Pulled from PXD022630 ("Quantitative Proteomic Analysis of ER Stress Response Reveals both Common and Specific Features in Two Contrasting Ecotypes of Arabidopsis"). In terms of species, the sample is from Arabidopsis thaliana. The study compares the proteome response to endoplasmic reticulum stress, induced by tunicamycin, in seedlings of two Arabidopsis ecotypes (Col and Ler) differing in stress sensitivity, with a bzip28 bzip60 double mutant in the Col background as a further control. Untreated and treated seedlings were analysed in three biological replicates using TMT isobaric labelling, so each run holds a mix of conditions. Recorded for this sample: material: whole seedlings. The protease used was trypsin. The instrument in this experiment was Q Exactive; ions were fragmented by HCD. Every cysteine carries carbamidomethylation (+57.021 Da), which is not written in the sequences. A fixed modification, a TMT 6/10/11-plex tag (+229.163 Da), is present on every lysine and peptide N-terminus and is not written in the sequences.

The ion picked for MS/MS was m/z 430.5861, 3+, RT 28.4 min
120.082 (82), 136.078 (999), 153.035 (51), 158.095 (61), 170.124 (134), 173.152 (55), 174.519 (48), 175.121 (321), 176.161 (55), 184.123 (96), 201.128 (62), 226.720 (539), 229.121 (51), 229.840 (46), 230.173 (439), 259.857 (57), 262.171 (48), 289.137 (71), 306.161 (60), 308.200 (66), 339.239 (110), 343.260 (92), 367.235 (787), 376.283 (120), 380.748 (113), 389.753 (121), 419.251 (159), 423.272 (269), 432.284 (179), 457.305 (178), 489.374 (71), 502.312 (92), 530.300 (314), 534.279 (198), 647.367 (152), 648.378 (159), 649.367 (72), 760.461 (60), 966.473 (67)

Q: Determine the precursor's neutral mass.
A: 1288.736 Da = 3 × (m/z − 1.00728).

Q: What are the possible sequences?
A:
1) HYLLDLMR (near certain)

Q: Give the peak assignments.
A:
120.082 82 none
136.078 999 Y immonium
153.035 51 none
158.095 61 y1-NH3
170.124 134 none
173.152 55 none
174.519 48 none
175.121 321 y1
176.161 55 none
184.123 96 b1++
201.128 62 int(LD-CO)
226.720 539 none
229.121 51 int(LD)
229.840 46 none
230.173 439 cleaved tag
259.857 57 none
262.171 48 none
289.137 71 y2-NH3
306.161 60 y2
308.200 66 none
339.239 110 a1
343.260 92 none
367.235 787 b1
376.283 120 none
380.748 113 none
389.753 121 none
419.251 159 y3
423.272 269 none
432.284 179 none
457.305 178 none
489.374 71 none
502.312 92 a2
530.300 314 b2
534.279 198 y4
647.367 152 y5
648.378 159 none
649.367 72 none
760.461 60 y6
966.473 67 none